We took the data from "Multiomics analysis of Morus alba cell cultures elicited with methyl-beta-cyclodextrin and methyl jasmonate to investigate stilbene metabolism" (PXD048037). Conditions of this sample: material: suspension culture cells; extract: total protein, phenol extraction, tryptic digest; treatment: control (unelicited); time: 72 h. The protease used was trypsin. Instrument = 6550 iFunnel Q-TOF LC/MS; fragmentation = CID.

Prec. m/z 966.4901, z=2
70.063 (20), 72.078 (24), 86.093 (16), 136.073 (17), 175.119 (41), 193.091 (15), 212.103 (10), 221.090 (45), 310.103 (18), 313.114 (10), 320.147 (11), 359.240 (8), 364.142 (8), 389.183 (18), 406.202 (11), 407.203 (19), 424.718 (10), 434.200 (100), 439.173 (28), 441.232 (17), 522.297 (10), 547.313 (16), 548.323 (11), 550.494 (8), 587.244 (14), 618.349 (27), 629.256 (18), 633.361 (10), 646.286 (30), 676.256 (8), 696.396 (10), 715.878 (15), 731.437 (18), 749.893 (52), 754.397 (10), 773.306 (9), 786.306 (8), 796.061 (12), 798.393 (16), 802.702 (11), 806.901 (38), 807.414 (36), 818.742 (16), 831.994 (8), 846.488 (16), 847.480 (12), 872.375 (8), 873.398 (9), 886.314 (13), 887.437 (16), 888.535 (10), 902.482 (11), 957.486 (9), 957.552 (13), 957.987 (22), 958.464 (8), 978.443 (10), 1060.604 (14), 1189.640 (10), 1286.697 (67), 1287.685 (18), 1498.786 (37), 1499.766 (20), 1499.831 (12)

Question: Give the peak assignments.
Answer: 175.119: y1 | 359.240: y3 | 547.313: y5 | 618.349: y6 | 731.437: y7 | 1060.604: y10 | 1189.640: y11 | 1286.697: y12 | 1498.786: y14 | 749.893: y14(2+) | 806.901: y15(2+) | 221.090: b2 | 434.200: b4 | 646.286: b6 | 872.375: b8 | 522.297: y10-17(2+) | 798.393: y15-17(2+) | 629.256: b6-17 | 957.486: precursor-18(2+) | 957.987: precursor-17(2+) | 212.103: int. NP | 441.232: int. PETL | 70.063: imm(P) | 72.078: imm(V)

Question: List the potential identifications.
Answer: YGVNPDPETLDIASTIAR (near certain, 99%)

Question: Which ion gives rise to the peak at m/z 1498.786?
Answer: Assignment for m/z 1498.786: y14, i.e. the last 14 residues (PDPETLDIASTIAR), charge 1+.

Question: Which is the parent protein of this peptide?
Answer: MaUSP1-like protein (A0A9E8MGS8), residues 75 to 92 (not unique: other genes encoding it, 1).

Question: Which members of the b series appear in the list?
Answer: b2, b4, b6 and b8.